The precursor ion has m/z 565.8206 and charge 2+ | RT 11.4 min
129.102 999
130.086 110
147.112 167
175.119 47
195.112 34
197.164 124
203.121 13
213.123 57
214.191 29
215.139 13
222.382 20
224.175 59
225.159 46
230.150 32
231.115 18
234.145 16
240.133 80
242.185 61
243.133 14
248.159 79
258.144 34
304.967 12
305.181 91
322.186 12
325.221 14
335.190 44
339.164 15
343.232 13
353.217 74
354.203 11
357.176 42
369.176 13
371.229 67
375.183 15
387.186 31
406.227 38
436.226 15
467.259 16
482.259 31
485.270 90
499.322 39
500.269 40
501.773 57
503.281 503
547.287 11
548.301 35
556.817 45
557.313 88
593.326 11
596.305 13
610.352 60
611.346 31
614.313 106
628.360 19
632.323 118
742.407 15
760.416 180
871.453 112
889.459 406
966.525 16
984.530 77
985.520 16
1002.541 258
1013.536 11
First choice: KLEKEPTGTK 99%
Elemental formula: C49H87N13O17 | Calculated monoisotopic mass: 1129.6343 Da | Mass error: -6.8 ppm | Explained intensity: 88% | Backbone bonds with an ion: 9 of 9 | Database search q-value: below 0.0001 | Protein's organism: Mus musculus
Fragment ions: 147.112 -> y1; 248.159 -> y2; 305.181 -> y3; 406.227 -> y4; 503.281 -> y5; 632.323 -> y6; 760.416 -> y7; 889.459 -> y8; 1002.541 -> y9; 501.773 -> y9^2; 242.185 -> b2; 371.229 -> b3; 499.322 -> b4; 628.360 -> b5; 984.530 -> b9; 129.102 -> y1-H2O; 130.086 -> y1-NH3; 230.150 -> y2-H2O; 485.270 -> y5-H2O; 614.313 -> y6-H2O; 742.407 -> y7-H2O; 871.453 -> y8-H2O; 436.226 -> y8-H2O^2; 985.520 -> y9-NH3; 224.175 -> b2-H2O; 225.159 -> b2-NH3; 353.217 -> b3-H2O; 354.203 -> b3-NH3; 610.352 -> b5-H2O; 966.525 -> b9-H2O; 214.191 -> a2; 343.232 -> a3; 556.817 -> precursor-H2O^2; 557.313 -> precursor-NH3^2; 215.139 -> LE-CO internal; 240.133 -> EK-H2O internal; 243.133 -> LE internal; 258.144 -> EK internal; 357.176 -> PTGT internal; 369.176 -> EKE-H2O internal; 387.186 -> EKE internal; 500.269 -> LEKE internal

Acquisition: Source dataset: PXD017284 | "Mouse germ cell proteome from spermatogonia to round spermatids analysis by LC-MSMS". The biological source of the sample is Mus musculus. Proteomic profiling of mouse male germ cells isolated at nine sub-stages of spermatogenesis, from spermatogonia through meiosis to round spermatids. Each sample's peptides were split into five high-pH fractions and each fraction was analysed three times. The sample: material: male germ cells; fraction: fraction 1. Peptides were generated by digestion with trypsin. Spectra from Q Exactive HF, fragmentation method HCD.